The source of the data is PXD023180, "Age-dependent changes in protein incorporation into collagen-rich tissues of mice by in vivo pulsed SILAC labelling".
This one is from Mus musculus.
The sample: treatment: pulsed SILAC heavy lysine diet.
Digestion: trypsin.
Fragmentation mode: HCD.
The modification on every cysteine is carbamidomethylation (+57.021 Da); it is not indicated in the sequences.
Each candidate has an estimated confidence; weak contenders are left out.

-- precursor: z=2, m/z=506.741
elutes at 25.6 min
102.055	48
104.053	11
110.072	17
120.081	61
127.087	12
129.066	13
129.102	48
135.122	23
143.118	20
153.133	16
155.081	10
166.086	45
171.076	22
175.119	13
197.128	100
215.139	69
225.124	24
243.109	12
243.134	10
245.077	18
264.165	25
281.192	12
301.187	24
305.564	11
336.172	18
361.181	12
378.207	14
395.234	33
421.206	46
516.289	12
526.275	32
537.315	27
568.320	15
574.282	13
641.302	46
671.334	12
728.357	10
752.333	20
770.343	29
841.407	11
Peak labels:
153.133 → y1
281.192 → y2
395.234 → y3
526.275 → y4
641.302 → y5
770.343 → y6
243.134 → b2
135.122 → y1-H2O
264.165 → y2-NH3
378.207 → y3-NH3
752.333 → y6-H2O
225.124 → b2-H2O
102.055 → a1
215.139 → a2
104.053 → Imm-M
Candidate: ELEDMNQK[+6.0201] 99%
Chemical formula: C34[13C]6H67N11O17S
Theoretical neutral mass: 1011.4638 Da
Bonds covered: 6 of 7
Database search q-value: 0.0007
Protein: Troponin I, fast skeletal muscle (Tnni2, P13412)
Position in protein: 92-99
Taxon: Mus musculus
Residues the ladder does not order: E1-L2